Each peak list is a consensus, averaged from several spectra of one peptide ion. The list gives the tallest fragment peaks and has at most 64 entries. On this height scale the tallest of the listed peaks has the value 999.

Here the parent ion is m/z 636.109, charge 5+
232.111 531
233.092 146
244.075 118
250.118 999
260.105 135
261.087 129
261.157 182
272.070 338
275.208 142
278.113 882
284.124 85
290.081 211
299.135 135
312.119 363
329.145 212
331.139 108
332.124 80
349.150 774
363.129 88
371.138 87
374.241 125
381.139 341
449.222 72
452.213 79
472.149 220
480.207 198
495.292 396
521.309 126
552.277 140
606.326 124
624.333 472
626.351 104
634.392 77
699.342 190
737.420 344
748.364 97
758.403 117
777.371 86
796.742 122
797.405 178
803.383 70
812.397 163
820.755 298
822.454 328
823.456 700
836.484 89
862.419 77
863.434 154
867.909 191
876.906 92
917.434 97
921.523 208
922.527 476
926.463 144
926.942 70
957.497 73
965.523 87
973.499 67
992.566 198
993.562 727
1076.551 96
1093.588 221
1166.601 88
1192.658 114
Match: EAEC(+57.02)VEADSGRLSSELNHVQEVLEGYKK
Estimated probability: 90%
PTMs: carbamidomethylation on C4 | Cleavages seen: 11 of 27
Peak assignments:
275.208 → y2
312.119 → b3-H2O
472.149 → b4-H2O
495.292 → y4
606.326 → y5-H2O
624.333 → y5
737.420 → y6
758.403 → y20³⁺
796.742 → y21³⁺
836.484 → y7
863.434 → y23³⁺
965.523 → y8
1093.588 → y9
1192.658 → y10

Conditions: Species of origin: Escherichia coli. Method used for fragmentation: HCD.